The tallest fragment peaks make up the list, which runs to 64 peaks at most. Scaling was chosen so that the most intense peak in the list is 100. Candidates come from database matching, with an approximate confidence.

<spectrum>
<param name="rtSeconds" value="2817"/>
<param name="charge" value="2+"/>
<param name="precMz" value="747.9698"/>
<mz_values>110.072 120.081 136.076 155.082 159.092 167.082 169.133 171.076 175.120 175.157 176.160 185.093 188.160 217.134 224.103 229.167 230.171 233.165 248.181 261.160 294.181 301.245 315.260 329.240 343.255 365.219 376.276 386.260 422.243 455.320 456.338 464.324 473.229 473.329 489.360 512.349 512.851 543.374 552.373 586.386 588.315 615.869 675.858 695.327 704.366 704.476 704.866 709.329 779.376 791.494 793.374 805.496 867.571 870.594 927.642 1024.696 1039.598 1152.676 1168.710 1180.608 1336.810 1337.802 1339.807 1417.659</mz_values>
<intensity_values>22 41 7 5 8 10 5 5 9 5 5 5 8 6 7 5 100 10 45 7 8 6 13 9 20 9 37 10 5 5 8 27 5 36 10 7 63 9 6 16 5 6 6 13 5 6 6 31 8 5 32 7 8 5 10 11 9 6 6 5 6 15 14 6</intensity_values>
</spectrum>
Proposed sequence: (+229.16)-LLSFTSQLK(+229.16)
Est. probability: 99%
Close rivals: -
Modified residues: a TMT 6/10/11-plex tag on the N-terminus and a TMT 6/10/11-plex tag on K9; Chemical formula: C64[13C]8H121N13[15N]2O18; Theoretical neutral mass: 1493.9223 Da; Matched intensity: 31%; Backbone bonds with an ion: 7 of 8; Taxon: Homo sapiens; Order taken from the database: S6-Q7
Peak assignments:
| m/z | ion |
|---|---|
| 376.276 | y1+ |
| 489.360 | y2+ |
| 805.496 | y5+ |
| 1039.598 | y7+ |
| 1152.676 | y8+ |
| 343.255 | b1+ |
| 456.338 | b2+ |
| 543.374 | b3+ |
| 791.494 | b5+ |
| 315.260 | a1+ |
| 120.081 | Imm-F |
| 230.171 | intact tag |

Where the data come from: The sample comes from Homo sapiens. Digested with trypsin. Fragmentation was carried out by HCD, with Q Exactive as the instrument.